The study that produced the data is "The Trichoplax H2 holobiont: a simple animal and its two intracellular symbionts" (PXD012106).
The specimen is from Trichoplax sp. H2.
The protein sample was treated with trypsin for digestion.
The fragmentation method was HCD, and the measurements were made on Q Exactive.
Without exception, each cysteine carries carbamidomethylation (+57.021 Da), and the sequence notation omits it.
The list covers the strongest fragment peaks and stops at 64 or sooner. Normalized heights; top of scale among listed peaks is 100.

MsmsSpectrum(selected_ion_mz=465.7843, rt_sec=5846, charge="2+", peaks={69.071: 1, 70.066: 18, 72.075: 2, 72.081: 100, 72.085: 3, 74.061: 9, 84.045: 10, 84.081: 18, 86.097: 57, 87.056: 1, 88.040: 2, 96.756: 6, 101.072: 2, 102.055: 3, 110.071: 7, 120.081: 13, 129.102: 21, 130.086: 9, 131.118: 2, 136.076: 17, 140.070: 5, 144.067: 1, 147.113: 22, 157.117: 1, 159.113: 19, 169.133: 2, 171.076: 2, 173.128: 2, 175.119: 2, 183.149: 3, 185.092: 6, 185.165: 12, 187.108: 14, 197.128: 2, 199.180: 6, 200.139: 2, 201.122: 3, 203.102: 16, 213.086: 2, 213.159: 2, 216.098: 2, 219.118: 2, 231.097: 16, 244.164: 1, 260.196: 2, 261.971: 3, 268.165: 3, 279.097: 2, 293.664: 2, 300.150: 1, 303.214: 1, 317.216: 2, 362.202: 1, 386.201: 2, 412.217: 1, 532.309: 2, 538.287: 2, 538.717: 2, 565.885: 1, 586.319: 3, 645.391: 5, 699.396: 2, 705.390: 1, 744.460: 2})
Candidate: VSVINTAVK
Conf.: 98%
Precursor error: -0.6 ppm
Matched intensity: 63%
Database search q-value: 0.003
Protein match: Serine/threonine protein phosphatase 2A regulatory subunit (TRIADDRAFT_57312, B3RZ35)
Residues: 87-95
Measured neutral mass: 929.554 Da
Stretches of unproven order: V1-S2, N5-T6, A7-V8
Ion assignments:
72.081  immonium V
74.061  immonium T
84.081  immonium K-NH3
86.097  immonium L/I
87.056  immonium N
129.102  y1-H2O+
130.086  y1-NH3+
147.113  y1+
159.113  a2+
185.165  internal-VI-CO
187.108  b2+
201.122  y4-NH3++
213.159  internal-VI
216.098  internal-NT
268.165  b3-H2O+
317.216  y3+
386.201  internal-NTAV
532.309  y5+
645.391  y6+
744.460  y7+